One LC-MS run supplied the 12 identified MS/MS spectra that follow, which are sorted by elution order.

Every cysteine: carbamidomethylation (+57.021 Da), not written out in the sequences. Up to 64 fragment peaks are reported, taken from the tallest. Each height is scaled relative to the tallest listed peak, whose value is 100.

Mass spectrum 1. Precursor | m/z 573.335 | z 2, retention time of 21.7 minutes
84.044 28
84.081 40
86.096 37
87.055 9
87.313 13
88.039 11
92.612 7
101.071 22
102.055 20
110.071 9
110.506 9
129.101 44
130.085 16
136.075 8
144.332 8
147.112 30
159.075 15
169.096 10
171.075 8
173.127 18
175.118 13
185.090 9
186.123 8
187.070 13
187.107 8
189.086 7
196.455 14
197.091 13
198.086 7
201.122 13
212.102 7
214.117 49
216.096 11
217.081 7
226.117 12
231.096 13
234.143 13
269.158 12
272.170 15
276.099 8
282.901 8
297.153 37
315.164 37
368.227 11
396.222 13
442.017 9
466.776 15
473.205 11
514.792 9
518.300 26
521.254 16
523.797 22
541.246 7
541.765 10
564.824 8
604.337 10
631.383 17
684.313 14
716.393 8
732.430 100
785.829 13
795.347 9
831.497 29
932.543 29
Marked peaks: 84.08 is imm. K-NH3, 86.10 is imm. L/I, 87.06 is imm. N, 129.10 is y_1-H2O, 130.09 is y_1-NH3, 147.11 is y_1, 173.13 is internal-TV-CO, 186.12 is a_2, 197.09 is b_2-NH3, 198.09 is internal-NT-H2O, 201.12 is internal-TV, 214.12 is b_2, 216.10 is internal-NT, 297.15 is b_3-H2O, 315.16 is b_3, 396.22 is b_4-H2O, 466.78 is y_8(2+), 514.79 is y_9-H2O(2+), 518.30 is y_4, 523.80 is y_9(2+), 631.38 is y_5, 732.43 is y_6, 831.50 is y_7, 932.54 is y_8
Likeliest peptide: VNTVTITNRK
Confidence: 99%
Modified residues: none; Monoisotopic mass: 1144.6564 Da; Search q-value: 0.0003

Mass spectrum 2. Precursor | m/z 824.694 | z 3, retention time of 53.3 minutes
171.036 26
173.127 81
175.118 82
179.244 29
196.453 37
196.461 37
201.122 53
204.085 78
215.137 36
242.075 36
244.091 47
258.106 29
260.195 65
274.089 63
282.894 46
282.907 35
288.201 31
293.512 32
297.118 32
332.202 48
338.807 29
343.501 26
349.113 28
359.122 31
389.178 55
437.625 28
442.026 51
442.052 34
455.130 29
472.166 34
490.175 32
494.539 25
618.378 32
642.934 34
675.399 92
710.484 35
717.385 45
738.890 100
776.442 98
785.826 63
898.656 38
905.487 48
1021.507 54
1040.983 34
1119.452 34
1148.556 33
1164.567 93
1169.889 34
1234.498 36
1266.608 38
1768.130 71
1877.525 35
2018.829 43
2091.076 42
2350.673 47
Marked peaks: 173.13 is a_2, 201.12 is b_2, 260.20 is y_2, 618.38 is y_6, 675.40 is y_7, 776.44 is y_8, 905.49 is y_9, 1164.57 is y_12
Likeliest peptide: VTEGSDETGSDETGSDETGSGTLLK
Confidence: 90%
Modified residues: none; Monoisotopic mass: 2471.0671 Da; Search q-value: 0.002

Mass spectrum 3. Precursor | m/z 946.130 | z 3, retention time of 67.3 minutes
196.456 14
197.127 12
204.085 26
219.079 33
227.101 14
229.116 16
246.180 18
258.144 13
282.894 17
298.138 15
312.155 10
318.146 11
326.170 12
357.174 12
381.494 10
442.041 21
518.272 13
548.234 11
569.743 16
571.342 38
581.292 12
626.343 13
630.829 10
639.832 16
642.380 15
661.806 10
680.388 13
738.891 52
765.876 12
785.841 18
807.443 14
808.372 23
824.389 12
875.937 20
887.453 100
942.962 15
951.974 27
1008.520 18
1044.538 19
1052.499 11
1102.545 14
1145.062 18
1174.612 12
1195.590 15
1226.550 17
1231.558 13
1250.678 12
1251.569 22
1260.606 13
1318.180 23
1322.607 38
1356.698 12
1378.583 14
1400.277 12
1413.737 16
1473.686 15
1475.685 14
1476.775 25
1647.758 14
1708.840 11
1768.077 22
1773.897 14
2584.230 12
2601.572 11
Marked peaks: 219.08 is b_2, 258.14 is y_2-NH3, 298.14 is internal-EPA, 318.15 is b_3, 548.23 is b_5, 738.89 is y_14(2+), 887.45 is y_17(2+), 942.96 is y_18-H2O(2+), 951.97 is y_18(2+), 1008.52 is y_19(2+), 1145.06 is y_22(2+), 1195.59 is y_23(2+), 1231.56 is b_12, 1250.68 is y_12, 1476.78 is y_14, 1773.90 is y_17
Likeliest peptide: SMVETSDALEPAEPEPSRPTPPTAAQK
Confidence: 90%
Modified residues: none; Monoisotopic mass: 2835.3597 Da; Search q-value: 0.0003

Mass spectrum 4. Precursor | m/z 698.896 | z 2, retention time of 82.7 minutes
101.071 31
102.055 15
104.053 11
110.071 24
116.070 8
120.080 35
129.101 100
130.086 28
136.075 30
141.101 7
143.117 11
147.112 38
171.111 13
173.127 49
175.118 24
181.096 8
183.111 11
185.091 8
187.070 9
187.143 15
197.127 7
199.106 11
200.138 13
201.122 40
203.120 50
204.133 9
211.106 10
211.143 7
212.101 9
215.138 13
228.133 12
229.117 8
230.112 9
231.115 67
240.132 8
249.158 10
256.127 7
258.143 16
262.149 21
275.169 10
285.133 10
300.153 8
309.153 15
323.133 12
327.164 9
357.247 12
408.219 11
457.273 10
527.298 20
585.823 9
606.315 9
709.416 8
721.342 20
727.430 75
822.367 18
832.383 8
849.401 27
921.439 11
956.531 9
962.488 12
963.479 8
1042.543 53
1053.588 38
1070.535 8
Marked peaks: 101.07 is imm. Q, 104.05 is imm. M, 129.10 is y_1-H2O, 130.09 is y_1-NH3, 147.11 is y_1, 203.12 is a_2, 231.12 is b_2, 309.15 is internal-PTQ-H2O, 327.16 is internal-PTQ, 527.30 is y_10(2+), 709.42 is y_7-H2O, 727.43 is y_7, 956.53 is y_9, 1053.59 is y_10
Likeliest peptide: MVIPTQPPLTATK
Confidence: 90%
Modified residues: none; Monoisotopic mass: 1395.7796 Da; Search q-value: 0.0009

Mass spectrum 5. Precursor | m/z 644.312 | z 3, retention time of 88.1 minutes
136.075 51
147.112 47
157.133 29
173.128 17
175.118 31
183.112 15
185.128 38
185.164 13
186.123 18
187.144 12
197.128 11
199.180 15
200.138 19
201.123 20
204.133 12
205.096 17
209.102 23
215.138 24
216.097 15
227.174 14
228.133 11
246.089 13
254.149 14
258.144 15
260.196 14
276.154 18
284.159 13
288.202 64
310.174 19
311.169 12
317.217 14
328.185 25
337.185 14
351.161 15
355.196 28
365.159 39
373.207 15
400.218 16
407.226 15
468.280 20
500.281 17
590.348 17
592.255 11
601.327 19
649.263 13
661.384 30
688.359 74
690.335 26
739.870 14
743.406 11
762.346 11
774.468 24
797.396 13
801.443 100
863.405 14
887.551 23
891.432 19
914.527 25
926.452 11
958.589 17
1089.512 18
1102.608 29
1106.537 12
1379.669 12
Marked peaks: 136.08 is imm. Y, 175.12 is y_1, 365.16 is b_6(2+), 592.26 is b_5, 926.45 is y_8, 1089.51 is y_9
Likeliest peptide: HEMPPHIYAITDTSYR
Confidence: 90%
Modified residues: none; Monoisotopic mass: 1929.9043 Da; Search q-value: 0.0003
Looks chimeric with: IASTILSTPDLR, 2+, precursor 643.87. Ions: 185.13 is b_2, 288.20 is y_2, 373.21 is b_4, 500.28 is y_4, 601.33 is y_5, 688.36 is y_6, 801.44 is y_7, 914.53 is y_8, 1102.61 is y_10

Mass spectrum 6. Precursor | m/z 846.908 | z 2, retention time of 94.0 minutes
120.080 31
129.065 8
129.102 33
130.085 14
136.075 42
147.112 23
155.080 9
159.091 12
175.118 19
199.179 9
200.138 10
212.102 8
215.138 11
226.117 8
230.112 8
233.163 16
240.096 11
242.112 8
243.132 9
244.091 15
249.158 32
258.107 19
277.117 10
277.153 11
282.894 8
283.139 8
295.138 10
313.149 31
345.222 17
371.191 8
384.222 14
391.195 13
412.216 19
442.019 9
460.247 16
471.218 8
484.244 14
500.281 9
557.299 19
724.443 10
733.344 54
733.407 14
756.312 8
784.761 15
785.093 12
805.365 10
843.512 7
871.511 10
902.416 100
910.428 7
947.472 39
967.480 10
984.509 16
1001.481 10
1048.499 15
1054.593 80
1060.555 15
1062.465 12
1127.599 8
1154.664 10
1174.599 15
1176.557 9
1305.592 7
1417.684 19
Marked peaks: 120.08 is imm. F, 129.10 is y_1-H2O, 130.09 is y_1-NH3, 147.11 is y_1, 200.14 is y_2-H2O, 233.16 is a_2, 500.28 is y_5, 557.30 is y_6, 1062.47 is y_10
Likeliest peptide: FIQEIEMNMGPGQAK
Confidence: 90%
Modified residues: none; Monoisotopic mass: 1691.8011 Da; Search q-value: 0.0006

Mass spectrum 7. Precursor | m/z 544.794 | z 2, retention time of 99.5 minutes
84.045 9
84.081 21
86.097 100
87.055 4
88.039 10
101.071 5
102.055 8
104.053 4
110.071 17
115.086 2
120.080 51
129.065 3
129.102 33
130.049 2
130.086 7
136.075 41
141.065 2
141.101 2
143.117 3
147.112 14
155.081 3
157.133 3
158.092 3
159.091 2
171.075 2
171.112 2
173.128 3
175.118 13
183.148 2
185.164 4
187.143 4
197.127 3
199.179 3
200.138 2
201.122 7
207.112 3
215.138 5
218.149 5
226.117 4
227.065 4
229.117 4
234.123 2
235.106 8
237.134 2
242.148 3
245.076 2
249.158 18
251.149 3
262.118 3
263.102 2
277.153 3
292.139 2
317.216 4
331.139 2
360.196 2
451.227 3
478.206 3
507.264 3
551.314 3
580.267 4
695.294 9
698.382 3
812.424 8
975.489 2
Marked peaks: 84.08 is imm. K-NH3, 86.10 is imm. L/I, 87.06 is imm. N, 120.08 is imm. F, 129.10 is y_1-H2O, 130.09 is y_1-NH3, 136.08 is imm. Y, 143.12 is internal-VA-CO, 147.11 is y_1, 171.11 is internal-VA, 200.14 is y_2-H2O, 201.12 is y_2-NH3, 207.11 is internal-FS-CO, 218.15 is y_2, 234.12 is internal-NF-CO, 235.11 is internal-FS, 249.16 is a_2, 262.12 is internal-NF, 277.15 is b_2, 317.22 is y_3, 551.31 is y_5, 698.38 is y_6, 812.42 is y_7, 975.49 is y_8
Likeliest peptide: LYNFSFVAK
Confidence: 99%
Modified residues: none; Monoisotopic mass: 1087.5702 Da; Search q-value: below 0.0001

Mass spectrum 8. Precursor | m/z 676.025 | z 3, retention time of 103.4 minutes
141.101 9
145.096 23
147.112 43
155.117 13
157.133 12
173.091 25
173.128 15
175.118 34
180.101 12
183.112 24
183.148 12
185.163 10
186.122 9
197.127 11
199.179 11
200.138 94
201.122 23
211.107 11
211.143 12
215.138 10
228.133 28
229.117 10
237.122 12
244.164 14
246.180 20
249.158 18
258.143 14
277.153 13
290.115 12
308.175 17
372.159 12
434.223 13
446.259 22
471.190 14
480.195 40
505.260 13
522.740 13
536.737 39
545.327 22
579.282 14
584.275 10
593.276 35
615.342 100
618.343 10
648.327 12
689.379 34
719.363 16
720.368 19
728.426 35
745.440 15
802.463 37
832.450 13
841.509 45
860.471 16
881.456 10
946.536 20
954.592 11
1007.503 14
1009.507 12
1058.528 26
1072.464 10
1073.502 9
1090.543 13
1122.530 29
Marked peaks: 175.12 is y_1, 308.18 is y_5(2+), 372.16 is b_6(2+), 471.19 is b_8-H2O(2+), 480.20 is b_8(2+), 536.74 is b_9(2+), 584.28 is b_10-H2O(2+), 593.28 is b_10(2+), 615.34 is y_5, 728.43 is y_6, 841.51 is y_7, 954.59 is y_8, 1072.46 is b_9
Likeliest peptide: CKTESHTDLILLPITER
Confidence: 90%
Modified residues: only the fixed ones; Monoisotopic mass: 2025.0565 Da; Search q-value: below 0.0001
Looks chimeric with: NLDM(+15.99)DSIVAEVK, 2+, precursor 675.33. Ions: 147.11 is y_1, 228.13 is b_2, 246.18 is y_2, 446.26 is y_4, 545.33 is y_5, 745.44 is y_7, 860.47 is y_8, 1007.50 is y_9, 1122.53 is y_10

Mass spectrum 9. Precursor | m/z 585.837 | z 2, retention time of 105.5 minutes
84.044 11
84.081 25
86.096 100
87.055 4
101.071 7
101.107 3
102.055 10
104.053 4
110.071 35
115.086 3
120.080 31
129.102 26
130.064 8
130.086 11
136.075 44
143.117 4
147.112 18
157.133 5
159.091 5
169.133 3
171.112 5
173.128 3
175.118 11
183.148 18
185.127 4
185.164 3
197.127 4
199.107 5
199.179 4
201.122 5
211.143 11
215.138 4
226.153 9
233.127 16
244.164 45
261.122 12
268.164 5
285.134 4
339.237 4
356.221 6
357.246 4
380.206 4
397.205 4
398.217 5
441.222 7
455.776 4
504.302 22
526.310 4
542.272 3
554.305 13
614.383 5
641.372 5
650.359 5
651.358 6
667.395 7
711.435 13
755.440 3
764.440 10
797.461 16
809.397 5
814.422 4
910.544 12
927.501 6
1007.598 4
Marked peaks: 84.08 is imm. K-NH3, 86.10 is imm. L/I, 101.11 is imm. K, 110.07 is imm. H, 120.08 is imm. F, 129.10 is y_1-H2O, 130.09 is y_1-NH3, 136.08 is imm. Y, 143.12 is internal-LG-CO, 147.11 is y_1, 171.11 is internal-LG, 183.15 is internal-PL-CO, 211.14 is internal-PL, 226.15 is y_2-H2O, 233.13 is a_2, 244.16 is y_2, 261.12 is b_2, 268.16 is internal-PLG, 285.13 is internal-HF, 339.24 is y_3-H2O, 357.25 is y_3, 398.22 is internal-HFL, 441.22 is internal-GVHF, 455.78 is y_8(2+), 504.30 is y_9(2+), 641.37 is y_5, 651.36 is internal-PLGVHF, 797.46 is y_7, 814.42 is b_7, 910.54 is y_8, 927.50 is b_8, 1007.60 is y_9
Likeliest peptide: YPLGVHFLPK
Confidence: 99%
Modified residues: none; Monoisotopic mass: 1169.6597 Da; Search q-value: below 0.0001

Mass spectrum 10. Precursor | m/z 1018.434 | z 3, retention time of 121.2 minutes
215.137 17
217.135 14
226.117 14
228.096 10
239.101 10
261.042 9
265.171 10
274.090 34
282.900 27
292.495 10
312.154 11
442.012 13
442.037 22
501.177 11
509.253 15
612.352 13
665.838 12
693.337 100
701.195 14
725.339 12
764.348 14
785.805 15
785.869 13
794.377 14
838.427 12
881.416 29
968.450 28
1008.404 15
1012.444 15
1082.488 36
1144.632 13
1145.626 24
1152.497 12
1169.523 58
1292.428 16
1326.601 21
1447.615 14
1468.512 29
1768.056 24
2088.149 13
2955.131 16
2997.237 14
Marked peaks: 228.10 is b_3-H2O, 509.25 is y_5, 693.34 is y_7, 764.35 is b_7, 794.38 is y_8, 881.42 is y_9, 968.45 is y_10, 1082.49 is y_11, 1152.50 is y_12-NH3, 1169.52 is y_12, 1468.51 is b_13
Likeliest peptide: ASSFLEEDDDDEDIFGVSNSSTPSSTSSK
Confidence: 90%
Modified residues: none; Monoisotopic mass: 3052.2793 Da; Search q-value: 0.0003

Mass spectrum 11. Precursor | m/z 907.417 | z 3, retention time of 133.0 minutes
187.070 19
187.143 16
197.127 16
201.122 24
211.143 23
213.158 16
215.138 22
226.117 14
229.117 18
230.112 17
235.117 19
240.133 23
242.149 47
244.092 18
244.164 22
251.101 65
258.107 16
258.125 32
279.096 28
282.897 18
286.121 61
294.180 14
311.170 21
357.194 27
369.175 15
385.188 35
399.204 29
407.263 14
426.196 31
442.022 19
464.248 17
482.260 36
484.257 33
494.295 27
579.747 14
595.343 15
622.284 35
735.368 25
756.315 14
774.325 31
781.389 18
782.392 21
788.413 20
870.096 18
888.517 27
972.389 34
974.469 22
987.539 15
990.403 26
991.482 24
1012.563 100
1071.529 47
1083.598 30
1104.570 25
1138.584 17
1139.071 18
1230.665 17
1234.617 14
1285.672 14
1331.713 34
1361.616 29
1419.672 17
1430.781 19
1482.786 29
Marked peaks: 622.28 is y_5, 735.37 is y_6, 991.48 is y_8, 1104.57 is y_9, 1419.67 is y_12
Likeliest peptide: (+42.01)-PM(+15.99)LCGGTSEPAAADAEIQQLCDTVK
Confidence: 90%
Modified residues: acetylation on the N-terminus and oxidation on M2; Monoisotopic mass: 2719.2139 Da; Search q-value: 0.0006

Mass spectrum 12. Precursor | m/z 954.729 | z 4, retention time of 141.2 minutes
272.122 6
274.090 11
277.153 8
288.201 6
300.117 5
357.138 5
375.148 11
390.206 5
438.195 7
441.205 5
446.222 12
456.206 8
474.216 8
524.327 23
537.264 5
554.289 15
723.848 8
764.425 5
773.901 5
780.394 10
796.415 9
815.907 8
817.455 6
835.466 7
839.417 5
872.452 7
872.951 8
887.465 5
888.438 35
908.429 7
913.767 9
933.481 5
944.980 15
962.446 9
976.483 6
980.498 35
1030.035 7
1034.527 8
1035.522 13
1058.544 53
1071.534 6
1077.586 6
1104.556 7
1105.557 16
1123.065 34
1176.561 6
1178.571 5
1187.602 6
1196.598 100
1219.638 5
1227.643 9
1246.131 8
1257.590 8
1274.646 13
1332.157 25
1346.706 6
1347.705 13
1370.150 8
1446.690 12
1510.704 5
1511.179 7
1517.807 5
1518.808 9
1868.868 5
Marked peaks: 288.20 is y_2, 723.85 is y_13(2+), 780.39 is y_14(2+), 796.42 is b_8, 815.91 is y_15(2+), 839.42 is y_6, 872.45 is y_16(2+), 872.95 is y_16(2+)+i, 913.77 is y_25(3+), 944.98 is y_17-H2O(2+), 976.48 is y_7, 1035.52 is y_18(2+), 1077.59 is b_11, 1176.56 is y_9, 1257.59 is y_23(2+), 1370.15 is y_25(2+), 1446.69 is y_13
Likeliest peptide: LEPGTANLPLAPQSNGDAYYLAIGGGVAEHNWNHIR
Confidence: 90%
Modified residues: none; Monoisotopic mass: 3814.8816 Da; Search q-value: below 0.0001

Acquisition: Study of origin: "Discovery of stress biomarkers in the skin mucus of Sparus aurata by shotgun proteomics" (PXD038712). Biological source: Sparus aurata. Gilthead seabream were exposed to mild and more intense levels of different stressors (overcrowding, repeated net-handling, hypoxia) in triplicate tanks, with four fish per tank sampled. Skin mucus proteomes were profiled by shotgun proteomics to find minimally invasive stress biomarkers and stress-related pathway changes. The digesting enzyme was trypsin. The data come from Q Exactive.